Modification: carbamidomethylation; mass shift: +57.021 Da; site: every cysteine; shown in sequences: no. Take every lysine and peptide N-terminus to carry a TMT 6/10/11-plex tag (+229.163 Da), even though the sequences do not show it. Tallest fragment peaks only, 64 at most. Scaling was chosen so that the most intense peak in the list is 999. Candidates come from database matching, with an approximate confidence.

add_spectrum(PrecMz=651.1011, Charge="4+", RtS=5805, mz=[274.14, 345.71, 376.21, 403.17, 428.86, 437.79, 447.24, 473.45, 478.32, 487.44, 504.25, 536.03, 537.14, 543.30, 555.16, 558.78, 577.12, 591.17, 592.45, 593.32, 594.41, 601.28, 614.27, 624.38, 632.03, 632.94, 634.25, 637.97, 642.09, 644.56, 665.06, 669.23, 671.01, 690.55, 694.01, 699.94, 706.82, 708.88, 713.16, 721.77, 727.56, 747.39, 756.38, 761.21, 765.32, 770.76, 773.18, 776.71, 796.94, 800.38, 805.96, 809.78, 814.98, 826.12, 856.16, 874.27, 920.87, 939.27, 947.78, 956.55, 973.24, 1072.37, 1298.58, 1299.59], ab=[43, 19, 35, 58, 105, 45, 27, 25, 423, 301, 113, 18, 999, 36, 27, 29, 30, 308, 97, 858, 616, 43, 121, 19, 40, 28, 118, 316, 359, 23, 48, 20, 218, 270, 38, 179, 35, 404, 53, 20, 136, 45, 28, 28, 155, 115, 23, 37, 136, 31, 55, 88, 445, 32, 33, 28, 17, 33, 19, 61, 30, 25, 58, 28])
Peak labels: y2 +VR at 274.14 | y3 +E at 403.17 | y4 +T at 504.25 | y5 +S at 591.17 | y6 +V at 690.55 | y7 +A at 761.21 | y13²⁺ at 708.88 | y14²⁺ +L at 765.32 | y15²⁺ +V at 814.98 | b5 at 773.18 | b6 +T at 874.27 | b7²⁺ +V at 487.44 | b8 +V at 1072.37 | b9²⁺ +L at 593.32 | b10 +I at 1298.58 | b11²⁺ +N at 706.82 | y13-H2O²⁺ at 699.94 | b10+i at 1299.59
Top hit: SDVLETVVLINPSDEAVSTEVR
Conf.: very high, 99%
Calculated mass: 2600.3748 Da
Precursor mass error: +0.2 ppm
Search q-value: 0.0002
From protein: Microtubule-associated protein 1B (Map1b, P14873)
Taxon: Mus musculus
Observed mass: 2600.375 Da

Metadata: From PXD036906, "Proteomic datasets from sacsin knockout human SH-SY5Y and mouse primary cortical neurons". This sample is of Mus musculus origin. Proteins were cut into peptides with trypsin. The fragmentation method was CID. The fragment scans are low resolution (about ±0.5 m/z).